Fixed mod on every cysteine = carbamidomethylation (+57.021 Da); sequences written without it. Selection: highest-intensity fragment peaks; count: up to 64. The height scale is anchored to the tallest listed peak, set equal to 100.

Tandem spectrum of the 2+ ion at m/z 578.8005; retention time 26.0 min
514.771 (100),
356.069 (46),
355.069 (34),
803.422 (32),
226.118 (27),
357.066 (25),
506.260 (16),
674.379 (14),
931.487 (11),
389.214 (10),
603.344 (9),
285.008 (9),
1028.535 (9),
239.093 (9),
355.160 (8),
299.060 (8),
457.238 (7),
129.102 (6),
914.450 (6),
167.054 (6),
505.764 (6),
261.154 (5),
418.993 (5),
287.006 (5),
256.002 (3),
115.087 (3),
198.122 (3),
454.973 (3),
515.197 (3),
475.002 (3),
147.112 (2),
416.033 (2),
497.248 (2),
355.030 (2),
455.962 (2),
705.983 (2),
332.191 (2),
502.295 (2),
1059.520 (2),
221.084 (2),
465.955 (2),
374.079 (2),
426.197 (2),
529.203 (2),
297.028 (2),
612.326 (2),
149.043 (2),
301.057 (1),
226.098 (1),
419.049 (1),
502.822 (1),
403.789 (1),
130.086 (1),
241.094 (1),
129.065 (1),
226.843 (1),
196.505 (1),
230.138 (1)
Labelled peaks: 147.112 y1+; 261.154 y2+; 332.191 y3+; 389.214 y4+; 502.295 y5+; 603.344 y6+; 674.379 y7+; 803.422 y8+; 931.487 y9+; 1028.535 y10+; 514.771 y10++; 129.065 b2+; 226.118 b3+; 129.102 y1-H2O+; 130.086 y1-NH3+; 914.450 y9-NH3+; 457.238 y9-H2O++; 505.764 y10-H2O++; 506.260 y10-NH3++; 198.122 a3+; 355.160 internal PQE; 426.197 internal APQE
Candidates, best first:
#1 GAPQEATLGANK (confident)
PTMs: none | Formula: C48H81N15O18 | Mass error: -1.7 ppm | Matched intensity: 59% | Backbone bonds with an ion: 10 of 11 | Protein's organism: Homo sapiens | Order not fixed by the main ion series: G1-A2

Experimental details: Organism: Homo sapiens. Fragmentation by HCD.